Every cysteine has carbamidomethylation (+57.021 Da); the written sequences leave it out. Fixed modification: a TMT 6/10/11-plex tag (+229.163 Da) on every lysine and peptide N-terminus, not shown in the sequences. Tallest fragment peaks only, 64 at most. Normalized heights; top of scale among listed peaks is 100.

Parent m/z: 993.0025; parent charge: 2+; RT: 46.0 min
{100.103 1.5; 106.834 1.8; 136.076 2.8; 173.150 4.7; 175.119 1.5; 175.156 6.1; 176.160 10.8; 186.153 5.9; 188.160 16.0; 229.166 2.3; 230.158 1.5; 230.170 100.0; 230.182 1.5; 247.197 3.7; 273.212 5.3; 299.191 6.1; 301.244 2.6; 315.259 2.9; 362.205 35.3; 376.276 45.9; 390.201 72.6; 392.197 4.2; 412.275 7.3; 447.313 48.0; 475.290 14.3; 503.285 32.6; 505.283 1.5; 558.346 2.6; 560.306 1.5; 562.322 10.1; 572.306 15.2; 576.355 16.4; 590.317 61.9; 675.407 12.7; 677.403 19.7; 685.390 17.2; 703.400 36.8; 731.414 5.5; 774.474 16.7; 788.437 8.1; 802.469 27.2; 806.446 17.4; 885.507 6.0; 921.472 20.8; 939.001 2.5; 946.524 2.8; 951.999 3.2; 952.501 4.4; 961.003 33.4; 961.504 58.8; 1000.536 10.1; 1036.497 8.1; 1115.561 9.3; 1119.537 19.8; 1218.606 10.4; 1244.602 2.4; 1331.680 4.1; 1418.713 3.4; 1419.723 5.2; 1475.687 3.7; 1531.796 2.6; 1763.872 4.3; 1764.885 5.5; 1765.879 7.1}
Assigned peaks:
  376.276 y1 +K
  447.313 y2 +A
  576.355 y3 +E
  677.403 y4 +T
  806.446 y5 +E
  921.472 y6 +D
  1036.497 y7 +D
  390.201 b1 +C
  503.285 b2 +L
  590.317 b3 +S
  703.400 b4 +L
  802.469 b5 +V
  558.346 y3-18
  788.437 y5-18
  1119.537 y8-64
  1218.606 y9-64
  1331.680 y10-64
  1418.713 y11-64
  1531.796 y12-64
  572.306 b3-18
  685.390 b4-18
  885.507 b6-64
  1000.536 b7-64
  1115.561 b8-64
  1244.602 b9-64
  362.205 a1
  475.290 a2
  562.322 a3
  675.407 a4
  774.474 a5
  961.003 p-64^2
  230.170 intact tag
  961.504 p-64^2 13C
  1419.723 y11-64 13C
Top candidate: CLSLVM[Oxidation]DDETEAK (near certain)
Mods: oxidation on M6; Theoretical neutral mass: 1983.9899 Da; Intensity explained: 86%; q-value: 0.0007; Protein match: Nexilin (Nexn, Q7TPW1); Species: Mus musculus; Neutral mass: 1983.990 Da; Order not fixed by the main ion series: none

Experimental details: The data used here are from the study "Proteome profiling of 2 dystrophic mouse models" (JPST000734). Organism(s): Mus musculus. Experimental condition: strain: C57BL/6 background; material: tibialis anterior muscle; health: mixed: healthy and Duchenne muscular dystrophy models; time: 16 weeks of age; multiplexed genotypes: wild type, mdx, mdx52 (3 mice each); fraction: IEF fraction 16. Digestion enzyme: trypsin. Fragmentation by HCD; spectra measured on Q Exactive.